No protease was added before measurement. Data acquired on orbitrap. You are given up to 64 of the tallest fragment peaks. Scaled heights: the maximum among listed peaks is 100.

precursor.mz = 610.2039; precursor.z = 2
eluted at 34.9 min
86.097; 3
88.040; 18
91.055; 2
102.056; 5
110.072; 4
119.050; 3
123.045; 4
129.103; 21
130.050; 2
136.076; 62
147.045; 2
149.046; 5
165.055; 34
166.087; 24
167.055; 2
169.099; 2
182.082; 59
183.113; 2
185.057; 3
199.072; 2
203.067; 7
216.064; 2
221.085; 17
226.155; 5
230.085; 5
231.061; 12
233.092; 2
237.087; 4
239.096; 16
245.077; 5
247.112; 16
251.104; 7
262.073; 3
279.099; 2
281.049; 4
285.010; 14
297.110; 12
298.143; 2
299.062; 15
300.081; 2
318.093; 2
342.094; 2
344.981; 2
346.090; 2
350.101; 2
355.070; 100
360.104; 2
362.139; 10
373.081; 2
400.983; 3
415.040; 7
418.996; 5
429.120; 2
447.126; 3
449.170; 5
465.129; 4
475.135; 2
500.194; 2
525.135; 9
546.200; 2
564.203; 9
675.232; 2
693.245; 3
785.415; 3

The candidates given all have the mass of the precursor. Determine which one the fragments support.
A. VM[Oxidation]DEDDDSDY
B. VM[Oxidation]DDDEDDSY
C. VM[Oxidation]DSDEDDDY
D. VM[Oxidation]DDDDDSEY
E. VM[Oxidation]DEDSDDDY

C, that is, VM[Oxidation]DSDEDDDY. Compare the matched b and y ions: 4 for A, 3 for B, 7 for C, 3 for D and 5 for E.

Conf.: 99%
Fragment ions: 182.082 y1; 297.110 y2; 247.112 b2; 362.139 b3; 449.170 b4; 564.203 b5; 693.245 b6; 279.099 y2-H2O; 183.113 b2-CH4SO; 298.143 b3-CH4SO; 675.232 b6-H2O; 318.093 internal DSD; 342.094 internal DED-H2O; 346.090 internal DDD; 350.101 internal M[Oxidation]DS; 360.104 internal DED; 465.129 internal M[Oxidation]DSD; 475.135 internal DEDD; 88.040 imm D; 102.056 imm E; 136.076 imm Y